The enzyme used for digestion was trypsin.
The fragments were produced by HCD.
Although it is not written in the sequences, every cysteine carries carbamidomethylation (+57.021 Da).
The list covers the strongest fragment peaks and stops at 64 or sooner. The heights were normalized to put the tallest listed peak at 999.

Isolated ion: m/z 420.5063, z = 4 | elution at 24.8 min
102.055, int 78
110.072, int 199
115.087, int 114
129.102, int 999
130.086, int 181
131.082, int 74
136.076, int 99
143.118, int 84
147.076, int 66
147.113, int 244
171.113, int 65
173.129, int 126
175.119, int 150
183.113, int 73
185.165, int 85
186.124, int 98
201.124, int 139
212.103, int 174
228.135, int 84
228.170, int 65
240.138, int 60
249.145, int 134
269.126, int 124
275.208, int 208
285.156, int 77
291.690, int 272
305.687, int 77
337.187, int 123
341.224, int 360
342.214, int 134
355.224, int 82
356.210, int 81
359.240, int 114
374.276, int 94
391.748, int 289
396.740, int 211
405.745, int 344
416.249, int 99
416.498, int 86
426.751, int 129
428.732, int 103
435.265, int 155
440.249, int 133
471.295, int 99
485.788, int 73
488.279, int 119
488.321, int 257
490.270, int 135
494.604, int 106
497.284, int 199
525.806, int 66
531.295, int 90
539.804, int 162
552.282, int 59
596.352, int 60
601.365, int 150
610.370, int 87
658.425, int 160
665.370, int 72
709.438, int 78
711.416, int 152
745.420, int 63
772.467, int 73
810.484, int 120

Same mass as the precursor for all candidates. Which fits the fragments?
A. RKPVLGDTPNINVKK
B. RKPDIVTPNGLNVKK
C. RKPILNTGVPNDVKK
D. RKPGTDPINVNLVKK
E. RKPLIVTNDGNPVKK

The answer is B.

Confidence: 99%
Peaks accounted for: 129.102 (y1-H2O) | 405.745 (b7^2+) | 488.321 (y4) | 147.113 (y1) | 396.740 (b7-H2O^2+) | 275.208 (y2) | 497.284 (b4) | 130.086 (y1-NH3) | 539.804 (b10^2+) | 658.425 (y6) | 435.265 (y8^2+) | 249.145 (b4^2+) | 342.214 (NVK internal) | 426.751 (y8-NH3^2+) | 269.126 (PNG internal) | 810.484 (b7) | 471.295 (y4-NH3) | 416.249 (precursor-NH3^4+) | 374.276 (y3) | 531.295 (b10-NH3^2+) | 610.370 (b5) | 416.498 (precursor-NH3^4+ 13C) | 355.224 (b6^2+) | 709.438 (b6) | 285.156 (NGL internal) | 305.687 (b5^2+) | 772.467 (y7) | 485.788 (y9^2+) | 596.352 (b11^2+) | 240.138 (b4-H2O^2+)